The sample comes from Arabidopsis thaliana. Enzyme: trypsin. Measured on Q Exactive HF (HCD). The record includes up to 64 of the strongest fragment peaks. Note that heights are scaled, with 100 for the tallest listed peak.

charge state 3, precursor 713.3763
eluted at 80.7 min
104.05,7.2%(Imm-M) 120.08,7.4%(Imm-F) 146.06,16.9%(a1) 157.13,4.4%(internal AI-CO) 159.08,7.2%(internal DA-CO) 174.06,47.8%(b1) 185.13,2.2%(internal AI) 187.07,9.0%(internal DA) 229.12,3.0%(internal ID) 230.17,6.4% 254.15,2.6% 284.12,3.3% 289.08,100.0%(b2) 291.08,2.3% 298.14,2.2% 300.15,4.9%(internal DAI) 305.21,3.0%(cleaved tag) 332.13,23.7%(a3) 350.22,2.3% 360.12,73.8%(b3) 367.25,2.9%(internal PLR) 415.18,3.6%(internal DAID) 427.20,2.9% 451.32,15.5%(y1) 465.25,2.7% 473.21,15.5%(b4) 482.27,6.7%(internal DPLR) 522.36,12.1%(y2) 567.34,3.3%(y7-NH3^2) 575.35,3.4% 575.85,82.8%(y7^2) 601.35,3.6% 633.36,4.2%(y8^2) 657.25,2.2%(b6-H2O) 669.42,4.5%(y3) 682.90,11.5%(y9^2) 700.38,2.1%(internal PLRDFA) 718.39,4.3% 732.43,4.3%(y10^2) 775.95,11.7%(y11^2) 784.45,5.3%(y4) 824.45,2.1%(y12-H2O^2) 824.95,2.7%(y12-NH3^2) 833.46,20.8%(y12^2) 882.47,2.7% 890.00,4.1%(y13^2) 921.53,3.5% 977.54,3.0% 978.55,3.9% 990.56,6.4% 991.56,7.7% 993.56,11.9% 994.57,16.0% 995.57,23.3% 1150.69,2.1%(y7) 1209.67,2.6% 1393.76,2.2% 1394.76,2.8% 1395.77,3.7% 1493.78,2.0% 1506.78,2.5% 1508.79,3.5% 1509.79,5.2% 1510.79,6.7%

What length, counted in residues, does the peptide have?
16 residues in total.

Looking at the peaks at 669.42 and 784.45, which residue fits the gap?
The residue matching the gap of 115.03 is aspartate (D), residue mass 115.03.

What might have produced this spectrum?
[+42.0106]-MDAIDSVVDPLRDFAK[+304.2071]
Est. probability: 99%
Lower-ranked matches: -

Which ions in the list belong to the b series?
b1, b2, b3 and b4.

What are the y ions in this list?
y1, y2, y3, y4, y7, y8, y9, y10, y11, y12 and y13.

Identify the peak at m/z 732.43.
Assignment for m/z 732.43: y10^2, i.e. the last 10 residues (VVDPLRDFAK), charge 2+.